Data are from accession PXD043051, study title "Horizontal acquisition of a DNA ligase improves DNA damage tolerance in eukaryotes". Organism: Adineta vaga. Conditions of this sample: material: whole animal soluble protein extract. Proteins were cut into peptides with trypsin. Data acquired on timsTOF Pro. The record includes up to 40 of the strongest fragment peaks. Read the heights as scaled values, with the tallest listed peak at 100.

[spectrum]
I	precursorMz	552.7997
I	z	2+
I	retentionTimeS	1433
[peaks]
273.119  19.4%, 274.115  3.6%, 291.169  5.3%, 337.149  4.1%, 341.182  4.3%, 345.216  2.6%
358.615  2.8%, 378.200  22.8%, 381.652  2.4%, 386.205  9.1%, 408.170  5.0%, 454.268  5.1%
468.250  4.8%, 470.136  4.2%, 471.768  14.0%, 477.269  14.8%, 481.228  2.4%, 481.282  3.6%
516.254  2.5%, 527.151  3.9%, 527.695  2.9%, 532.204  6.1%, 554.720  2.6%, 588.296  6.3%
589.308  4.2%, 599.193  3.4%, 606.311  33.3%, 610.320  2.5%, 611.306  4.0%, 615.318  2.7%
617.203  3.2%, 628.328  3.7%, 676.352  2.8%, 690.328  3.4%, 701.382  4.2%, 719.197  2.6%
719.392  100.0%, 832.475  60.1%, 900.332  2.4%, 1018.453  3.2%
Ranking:
  SGQILEVSGSK	99%
Calculated monoisotopic mass: 1103.5823 Da
Mass error: +2.3 ppm
Cleavages seen: 6 of 10
Precursor neutral mass: 1103.585 Da
Order not shown by the fragments: S1-Q3, G9-K11
What each peak is: 719.392 y7; 832.475 y8; 606.311 y6; 378.200 y4; 273.119 b3; 477.269 y5; 471.768 y9-H2O^2+; 386.205 b4; 588.296 y6-H2O; 291.169 y3; 701.382 y7-H2O; 611.306 b6-NH3; 628.328 b6; 481.282 b5-H2O; 610.320 b6-H2O